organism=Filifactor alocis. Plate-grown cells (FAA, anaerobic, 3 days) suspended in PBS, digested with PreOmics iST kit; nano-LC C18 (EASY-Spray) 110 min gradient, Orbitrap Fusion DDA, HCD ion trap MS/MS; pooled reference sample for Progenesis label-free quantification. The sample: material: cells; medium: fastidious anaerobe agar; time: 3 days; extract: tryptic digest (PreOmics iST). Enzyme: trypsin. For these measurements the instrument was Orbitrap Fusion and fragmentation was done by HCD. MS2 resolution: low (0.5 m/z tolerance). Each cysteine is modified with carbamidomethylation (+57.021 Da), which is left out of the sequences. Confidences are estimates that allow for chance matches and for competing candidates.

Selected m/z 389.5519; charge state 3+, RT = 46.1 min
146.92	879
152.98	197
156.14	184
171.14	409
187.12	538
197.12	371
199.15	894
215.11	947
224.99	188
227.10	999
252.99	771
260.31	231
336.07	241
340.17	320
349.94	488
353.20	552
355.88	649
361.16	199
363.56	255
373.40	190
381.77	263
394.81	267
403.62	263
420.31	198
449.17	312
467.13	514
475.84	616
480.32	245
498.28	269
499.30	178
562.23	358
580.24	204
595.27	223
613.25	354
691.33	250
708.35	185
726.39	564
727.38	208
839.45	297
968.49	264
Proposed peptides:
- TPEILDHTIK [confident]
PTMs: none; Elemental formula: C52H87N13O17; Precursor error: -0.4 ppm; Neutral mass: 1165.634 Da; Order taken from the database: none
Peaks accounted for: b2+ = 199.15; y1+ = 146.92; y9+++ = 355.88; y6+ = 726.39; a2+ = 171.14; y5+ = 613.25; y7+ = 839.45; y4+ = 498.28; b7-H2O++ = 394.81; y8+ = 968.49; b7++ = 403.62; y6++ = 363.56; y4-H2O+ = 480.32; y2+ = 260.31; y5-H2O+ = 595.27; y6+ isotope = 727.38; y3+ = 361.16; y7++ = 420.31; y6-H2O+ = 708.35